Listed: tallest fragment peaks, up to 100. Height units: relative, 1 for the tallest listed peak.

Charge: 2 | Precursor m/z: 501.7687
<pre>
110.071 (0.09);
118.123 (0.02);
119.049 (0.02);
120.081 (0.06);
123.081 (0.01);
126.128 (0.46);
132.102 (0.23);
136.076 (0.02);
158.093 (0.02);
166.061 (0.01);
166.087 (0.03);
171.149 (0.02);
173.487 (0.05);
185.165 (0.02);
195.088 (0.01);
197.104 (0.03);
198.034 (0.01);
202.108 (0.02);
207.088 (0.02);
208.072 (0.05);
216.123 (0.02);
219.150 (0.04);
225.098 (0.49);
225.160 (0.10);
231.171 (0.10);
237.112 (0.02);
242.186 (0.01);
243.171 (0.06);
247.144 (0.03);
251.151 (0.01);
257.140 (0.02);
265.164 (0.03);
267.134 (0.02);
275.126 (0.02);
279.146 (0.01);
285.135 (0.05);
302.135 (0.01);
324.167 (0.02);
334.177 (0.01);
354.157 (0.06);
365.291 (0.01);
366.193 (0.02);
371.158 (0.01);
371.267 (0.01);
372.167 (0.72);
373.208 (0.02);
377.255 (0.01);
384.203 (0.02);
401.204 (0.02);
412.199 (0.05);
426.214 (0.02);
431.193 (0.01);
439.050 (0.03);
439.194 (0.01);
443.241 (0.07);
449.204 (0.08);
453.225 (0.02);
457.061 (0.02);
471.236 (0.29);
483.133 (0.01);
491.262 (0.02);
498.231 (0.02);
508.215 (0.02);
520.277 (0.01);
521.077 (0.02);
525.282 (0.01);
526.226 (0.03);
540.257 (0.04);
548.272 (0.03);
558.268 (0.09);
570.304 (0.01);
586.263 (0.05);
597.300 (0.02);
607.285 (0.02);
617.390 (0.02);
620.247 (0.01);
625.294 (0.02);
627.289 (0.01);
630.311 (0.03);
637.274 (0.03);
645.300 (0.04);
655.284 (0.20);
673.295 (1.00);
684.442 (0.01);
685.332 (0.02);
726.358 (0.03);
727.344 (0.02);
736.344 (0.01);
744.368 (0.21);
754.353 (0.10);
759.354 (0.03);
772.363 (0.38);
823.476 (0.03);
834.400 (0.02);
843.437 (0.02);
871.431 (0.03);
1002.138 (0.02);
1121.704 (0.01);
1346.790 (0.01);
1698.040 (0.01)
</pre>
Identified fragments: 132.102 (y1 +I); 231.171 (y2 +V); 225.098 (b2 +SH); 372.167 (b3 +F); 471.236 (b4 +V); 558.268 (b5 +S); 673.295 (b6 +D); 772.363 (b7 +V); 871.431 (b8 +V); 207.088 (b2-H2O); 354.157 (b3-H2O); 453.225 (b4-H2O); 540.257 (b5-H2O); 655.284 (b6-H2O); 754.353 (b7-H2O); 197.104 (a2); 443.241 (a4); 645.300 (a6); 744.368 (a7); 843.437 (a8); 219.150 (internal FV-CO); 247.144 (internal FV); 257.140 (internal HF-CO); 285.135 (internal HF); 302.135 (internal VSD); 334.177 (internal FVS); 384.203 (internal HFV); 401.204 (internal VSDV); 449.204 (internal FVSD); 110.071 (Imm-H); 120.081 (Imm-F)
Proposed sequence: SHFVSDVVI (prob. 99%)
PTMs: none | Matched intensity: 70% | Bonds covered: 7 of 8 | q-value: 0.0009

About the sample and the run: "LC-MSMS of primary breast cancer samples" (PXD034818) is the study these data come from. The sample was prepared from Homo sapiens. The sample: material: primary breast tumour tissue; clinical group: breast cancer; treatment: none (no chemotherapy before resection); extract: MHC class I-associated peptides. There was no protease digestion in this experiment. Acquisition was done on Orbitrap Fusion.